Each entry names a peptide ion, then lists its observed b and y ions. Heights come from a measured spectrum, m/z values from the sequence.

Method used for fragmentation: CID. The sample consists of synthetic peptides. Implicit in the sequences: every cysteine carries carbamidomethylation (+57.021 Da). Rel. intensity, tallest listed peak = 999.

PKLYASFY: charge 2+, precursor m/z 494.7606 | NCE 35
182.081	330	y1
226.155	100	b2
329.150	370	y2
330.689	60	b6^2
339.239	80	b3
404.224	190	b7^2
416.182	100	y3
446.234	10	y7^2
487.219	40	y4
502.302	120	b4
573.340	290	b5
650.282	80	y5
660.372	350	b6
763.366	90	y6
807.440	999	b7
891.461	50	y7

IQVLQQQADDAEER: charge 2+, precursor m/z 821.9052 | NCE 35
242.150	200	b2
304.162	180	y2
341.218	500	b3
433.204	200	y3
454.302	220	b4
504.241	240	y4
582.361	260	b5
595.258	70	y10^2
619.268	350	y5
651.800	60	y11^2
701.334	549	y12^2
710.420	270	b6
734.295	500	y6
765.363	180	y13^2
805.332	999	y7
838.478	170	b7
909.515	240	b8
933.391	719	y8
1024.542	200	b9
1061.449	819	y9
1139.569	170	b10
1189.508	739	y10
1210.606	150	b11
1302.592	679	y11
1339.649	140	b12
1401.661	460	y12
1468.691	70	b13

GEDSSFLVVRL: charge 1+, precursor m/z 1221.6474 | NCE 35
736.315	20	b7
746.492	20	y6
833.524	30	y7
835.383	20	b8
920.556	999	y8
1035.583	240	y9
1090.553	120	b10

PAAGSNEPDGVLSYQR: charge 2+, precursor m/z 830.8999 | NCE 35
303.178	33	y2
384.188	33	b5
466.241	67	y3
498.231	33	b6
517.767	33	y9^2
553.273	216	y4
582.288	50	y10^2
627.273	233	b7
639.310	33	y11^2
666.357	266	y5
682.826	33	y12^2
711.336	50	y13^2
724.326	67	b8
746.855	117	y14^2
765.425	117	y6
782.374	83	y15^2
822.447	450	y7
839.353	83	b9
896.374	33	b10
937.474	67	y8
995.443	117	b11
1034.526	999	y9
1108.527	83	b12
1163.569	150	y10
1195.559	50	b13
1277.612	100	y11
1358.622	17	b14
1364.644	50	y12
1421.666	67	y13
1486.681	33	b15
1492.703	50	y14

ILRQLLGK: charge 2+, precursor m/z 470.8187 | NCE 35
147.113	80	y1
204.134	470	y2
227.175	60	b2
317.218	200	y3
357.735	50	y6^2
369.255	40	b6^2
383.277	100	b3
397.766	50	b7^2
414.277	140	y7^2
430.302	30	y4
511.335	80	b4
558.361	30	y5
624.419	350	b5
714.462	220	y6
737.503	999	b6
794.525	699	b7
827.546	50	y7

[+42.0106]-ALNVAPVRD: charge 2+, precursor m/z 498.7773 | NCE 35
227.139	40	b2
290.146	60	y2
341.182	140	b3
385.711	100	y7^2
389.214	10	y3
432.259	140	b8^2
440.250	819	b4
442.253	220	y8^2
486.267	669	y4
511.287	400	b5
557.304	999	y5
608.340	30	b6
656.373	100	y6
707.409	50	b7
770.416	40	y7
863.510	30	b8

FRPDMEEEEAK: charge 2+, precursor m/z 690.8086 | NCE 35
218.150	150	y2
304.177	190	b2
347.193	60	y3
453.195	20	b7^2
476.235	150	y4
516.257	500	b4
517.716	120	b8^2
539.224	40	y9^2
582.237	90	b9^2
605.278	140	y5
617.756	70	b10^2
647.297	70	b5
734.320	30	y6
776.340	240	b6
865.361	440	y7
905.382	380	b7
980.388	20	y8
1034.425	430	b8
1077.440	599	y9
1163.467	999	b9
1234.505	509	b10

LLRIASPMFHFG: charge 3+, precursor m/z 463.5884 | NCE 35
223.108	30	y2
227.175	60	b2
254.121	10	y4^2
284.202	10	b5^2
319.641	10	y5^2
327.719	160	b6^2
360.167	30	y3
368.168	999	y6^2
376.245	160	b7^2
383.277	60	b3
411.684	320	y7^2
441.765	929	b8^2
447.202	240	y8^2
507.235	130	y4
515.299	10	b9^2
567.398	130	b5
581.795	120	y10^2
583.829	70	b10^2
638.276	160	y5
654.430	370	b6
657.363	400	b11^2
735.328	170	y6
751.482	20	b7
822.360	30	y7

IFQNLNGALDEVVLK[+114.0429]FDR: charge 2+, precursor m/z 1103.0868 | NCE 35
389.218	70	b3
437.214	460	y3
503.261	90	b4
616.345	180	b5
617.825	50	y9^2
674.367	30	y10^2
679.352	819	y4
730.388	130	b6
738.396	10	y12^2
787.410	60	b7
792.436	999	y5
795.418	50	y13^2
851.960	20	y14^2
858.447	110	b8
884.983	10	b15^2
891.505	919	y6
908.981	140	y15^2
958.517	40	b16^2
971.531	170	b9
973.010	210	y16^2
990.573	300	y7
1016.031	20	b17^2
1046.545	320	y17^2
1086.558	160	b10
1119.616	410	y8
1215.600	90	b11
1234.643	759	y9
1314.669	150	b12
1347.727	739	y10
1413.737	180	b13
1418.764	270	y11
1475.785	729	y12
1526.821	150	b14
1589.828	789	y13
1702.912	140	y14
1768.959	300	b15
1816.955	110	y15
1916.028	70	b16

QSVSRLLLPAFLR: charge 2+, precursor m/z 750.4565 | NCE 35
288.203	81	y2
315.166	35	b3
358.726	12	y6^2
392.737	23	b7^2
402.198	23	b4
435.271	46	y3
449.279	12	b8^2
471.810	23	y8^2
497.806	81	b9^2
506.309	70	y4
533.324	46	b10^2
549.861	105	y9^2
558.299	139	b5
593.377	93	y10^2
603.361	999	y5
606.859	81	b11^2
642.911	93	y11^2
663.401	58	b12^2
671.383	70	b6
686.427	174	y12^2
716.445	534	y6
784.468	186	b7
829.529	465	y7
897.552	883	b8
942.614	685	y8
994.604	35	b9
1065.641	232	b10
1185.747	46	y10
1212.710	232	b11
1325.794	465	b12

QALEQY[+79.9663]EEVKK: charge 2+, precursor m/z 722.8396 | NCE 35
275.208	110	y2
313.187	160	b3
374.276	280	y3
438.199	80	y6^2
442.230	100	b4
502.228	60	y7^2
503.319	220	y4
566.750	210	y8^2
570.288	100	b5
623.292	549	y9^2
632.361	210	y5
649.787	90	b10^2
658.810	999	y10^2
813.318	20	b6
875.391	500	y6
942.360	40	b7
1003.450	330	y7
1071.403	150	b8
1132.492	210	y8
1170.471	180	b9
1245.576	120	y9
1298.566	220	b10
1316.613	100	y10

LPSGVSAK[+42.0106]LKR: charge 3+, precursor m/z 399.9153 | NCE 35
211.144	127	b2
372.740	32	y6^2
422.274	16	y7^2
450.785	63	y8^2
494.301	935	y9^2
542.827	999	y10^2